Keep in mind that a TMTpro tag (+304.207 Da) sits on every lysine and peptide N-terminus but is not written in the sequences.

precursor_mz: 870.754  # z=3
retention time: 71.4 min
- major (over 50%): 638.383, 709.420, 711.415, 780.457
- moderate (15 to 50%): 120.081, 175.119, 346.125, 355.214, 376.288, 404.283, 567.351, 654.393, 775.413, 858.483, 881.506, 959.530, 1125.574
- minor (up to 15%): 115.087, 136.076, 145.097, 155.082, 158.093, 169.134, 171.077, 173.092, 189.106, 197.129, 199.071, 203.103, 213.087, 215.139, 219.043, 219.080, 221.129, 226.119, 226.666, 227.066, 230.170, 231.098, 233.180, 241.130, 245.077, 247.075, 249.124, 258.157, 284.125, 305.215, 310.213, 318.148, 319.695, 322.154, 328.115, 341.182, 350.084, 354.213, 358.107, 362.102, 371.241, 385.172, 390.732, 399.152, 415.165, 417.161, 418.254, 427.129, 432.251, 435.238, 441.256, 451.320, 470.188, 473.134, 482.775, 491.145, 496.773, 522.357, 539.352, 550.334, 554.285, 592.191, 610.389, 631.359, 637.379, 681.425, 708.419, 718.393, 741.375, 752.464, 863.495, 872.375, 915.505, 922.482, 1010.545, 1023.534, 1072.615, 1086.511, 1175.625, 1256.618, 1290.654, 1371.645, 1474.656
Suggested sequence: VYAAATEDMDCLTFGSPVLM[+15.9949]R
Confidence: 99%
PTMs: oxidation on M20
Molecular formula: C107[13C]7H181N25[15N]2O36S3
Calculated mass: 2609.2500 Da
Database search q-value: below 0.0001
Source protein: Flap endonuclease 1 (FEN1, P39748)
Species: Homo sapiens
Labelled peaks: 120.081 -> F immonium, 136.076 -> Y immonium, 145.097 -> int AT-CO, 155.082 -> int AT-H2O, 158.093 -> y1-NH3, 169.134 -> int PV-CO, 173.092 -> int AT, 175.119 -> y1, 197.129 -> int PV, 203.103 -> int TE-CO, 213.087 -> int TE-H2O, 215.139 -> int LT, 219.043 -> int DC, 219.080 -> int DM-CO, 221.129 -> int TF-CO, 227.066 -> int ED-H2O, 231.098 -> int TE, 245.077 -> int ED, 247.075 -> int DM, 249.124 -> int TF, 258.157 -> y2-CH4SO, 305.215 -> tag ion, 310.213 -> int PVL, 318.148 -> int CLT, 322.154 -> y2, 328.115 -> int TED-H2O, 341.182 -> int GSPV, 346.125 -> int TED, 350.084 -> int MDC, 362.102 -> int DMD, 371.241 -> y3-CH4SO, 376.288 -> a1, 404.283 -> b1, 417.161 -> int ATED, 435.238 -> y3, 491.145 -> int EDMD, 539.352 -> a2, 567.351 -> b2, 610.389 -> a3, 631.359 -> y5, 638.383 -> b3, 654.393 -> y6-CH4SO, 681.425 -> a4, 709.420 -> b4, 711.415 -> y7-CH4SO, 718.393 -> y6, 752.464 -> a5, 775.413 -> y7, 780.457 -> b5, 858.483 -> y8-CH4SO, 863.495 -> b6-H2O, 881.506 -> b6, 922.482 -> y8, 959.530 -> y9-CH4SO, 1010.545 -> b7, 1023.534 -> y9, 1072.615 -> y10-CH4SO, 1125.574 -> b8, 1175.625 -> y11-CH4SO, 1256.618 -> b9, 1290.654 -> y12-CH4SO, 1371.645 -> b10, 1474.656 -> b11

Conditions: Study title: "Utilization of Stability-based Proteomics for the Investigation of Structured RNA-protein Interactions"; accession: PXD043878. In terms of species, the sample is from Homo sapiens. Sample conditions: strain: LNCaP; material: nuclear lysate. The enzyme used for digestion was trypsin. Spectra from Orbitrap Exploris 480, fragmentation method HCD.